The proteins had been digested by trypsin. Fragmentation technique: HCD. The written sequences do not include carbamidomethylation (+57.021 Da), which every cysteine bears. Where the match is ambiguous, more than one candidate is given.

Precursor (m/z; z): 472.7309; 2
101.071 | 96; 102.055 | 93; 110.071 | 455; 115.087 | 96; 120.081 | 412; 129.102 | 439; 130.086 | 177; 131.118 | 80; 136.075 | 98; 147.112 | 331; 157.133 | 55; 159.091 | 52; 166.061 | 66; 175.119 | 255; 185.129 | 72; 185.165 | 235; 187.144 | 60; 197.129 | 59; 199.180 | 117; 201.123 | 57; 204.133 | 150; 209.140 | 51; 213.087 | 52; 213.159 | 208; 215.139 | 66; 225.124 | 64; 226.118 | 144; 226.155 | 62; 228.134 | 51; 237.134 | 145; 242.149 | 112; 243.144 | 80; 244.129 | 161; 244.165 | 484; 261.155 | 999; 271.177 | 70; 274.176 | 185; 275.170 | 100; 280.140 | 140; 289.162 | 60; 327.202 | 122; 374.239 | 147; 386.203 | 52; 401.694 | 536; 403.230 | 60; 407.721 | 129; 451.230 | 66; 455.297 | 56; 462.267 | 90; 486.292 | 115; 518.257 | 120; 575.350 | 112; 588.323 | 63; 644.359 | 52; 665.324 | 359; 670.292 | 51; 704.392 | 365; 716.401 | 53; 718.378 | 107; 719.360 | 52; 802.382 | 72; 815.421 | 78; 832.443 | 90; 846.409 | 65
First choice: [Carbamyl]-VHFDQAGK, good
Molecular formula: C41H61N13O13 | Calculated monoisotopic mass: 943.4512 Da | Share of listed intensity explained: 38% | Residues the ladder does not order: none
Ions assigned: {"101.071": "immonium Q", "110.071": "immonium H", "115.087": "a1", "120.081": "immonium F", "129.102": "y1-18", "130.086": "y1-17", "147.112": "y1", "204.133": "y2", "275.170": "y3", "280.140": "b2", "386.203": "y4-17", "401.694": "y7^2", "403.230": "y4", "518.257": "y5", "665.324": "y6", "670.292": "b5", "802.382": "y7"}